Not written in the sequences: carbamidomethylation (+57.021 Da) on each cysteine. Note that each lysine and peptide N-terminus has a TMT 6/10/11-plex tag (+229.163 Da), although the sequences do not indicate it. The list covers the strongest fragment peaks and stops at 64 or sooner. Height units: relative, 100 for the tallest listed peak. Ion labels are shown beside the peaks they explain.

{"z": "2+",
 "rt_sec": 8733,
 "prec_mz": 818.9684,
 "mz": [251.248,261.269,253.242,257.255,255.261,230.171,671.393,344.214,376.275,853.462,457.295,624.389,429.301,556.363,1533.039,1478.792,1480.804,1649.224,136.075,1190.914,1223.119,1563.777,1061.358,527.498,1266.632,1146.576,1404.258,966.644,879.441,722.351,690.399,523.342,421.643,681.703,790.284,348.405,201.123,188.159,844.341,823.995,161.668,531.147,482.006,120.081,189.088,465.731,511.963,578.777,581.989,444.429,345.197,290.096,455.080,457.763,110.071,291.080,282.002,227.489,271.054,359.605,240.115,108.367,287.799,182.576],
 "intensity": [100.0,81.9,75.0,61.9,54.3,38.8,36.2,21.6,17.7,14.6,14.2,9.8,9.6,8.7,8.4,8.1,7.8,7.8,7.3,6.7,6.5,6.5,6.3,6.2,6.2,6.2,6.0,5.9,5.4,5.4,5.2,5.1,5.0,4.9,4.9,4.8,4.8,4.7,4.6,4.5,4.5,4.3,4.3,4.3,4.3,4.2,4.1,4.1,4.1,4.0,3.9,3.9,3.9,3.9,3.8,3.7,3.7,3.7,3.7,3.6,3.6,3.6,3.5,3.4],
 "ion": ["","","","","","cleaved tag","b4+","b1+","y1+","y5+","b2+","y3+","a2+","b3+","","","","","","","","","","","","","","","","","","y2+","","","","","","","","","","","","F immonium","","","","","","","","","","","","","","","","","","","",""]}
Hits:
* NLVDINDTFK: 99%
Modifications: only the fixed ones
Formula: C68[13C]8H123N15[15N]2O22
Mass error: -0.9 ppm
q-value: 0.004
Residues the ladder does not order: N6-D7

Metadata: Sample species: Mytilus galloprovincialis. Experimental condition: run type: fraction series; material: gills; mixed conditions: control, solvent control (acetone) and TDCPP 10 µg/L at 7 and 28 days; extract: high pH reversed-phase peptide fraction; fraction: fraction 5. The proteins underwent trypsin digestion. Instrument = LTQ Orbitrap Elite.